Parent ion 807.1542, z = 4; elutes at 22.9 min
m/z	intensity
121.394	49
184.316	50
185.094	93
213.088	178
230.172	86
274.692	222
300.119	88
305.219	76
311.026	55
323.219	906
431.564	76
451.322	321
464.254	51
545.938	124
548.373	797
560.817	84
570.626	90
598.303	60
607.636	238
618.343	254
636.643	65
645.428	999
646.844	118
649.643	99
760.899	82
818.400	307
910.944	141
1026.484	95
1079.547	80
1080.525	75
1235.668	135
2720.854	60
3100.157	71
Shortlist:
- [TMTpro]-RVTRFC[Carbamidomethyl]STSEDEMSM[Oxidation]ENISPPK[TMTpro] - 0.35
- [TMTpro]-RVTRFC[Carbamidomethyl]STSEDEM[Oxidation]SMENISPPK[TMTpro] - 0.25
Same sequence; the site is what is uncertain.
Observed mass: 3224.588 Da
Peak assignments (first sequence):
* 645.428 = y3
* 323.219 = y3 2+
* 548.373 = y2
* 451.322 = y1
* 618.343 = y8 2+
* 274.692 = y2 2+
* 1235.668 = y8
* 185.094 = int SP

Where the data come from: Taxon: Mus musculus. Experimental condition: material: medial prefrontal cortex. enzyme=trypsin. Instrument: Orbitrap Fusion Lumos.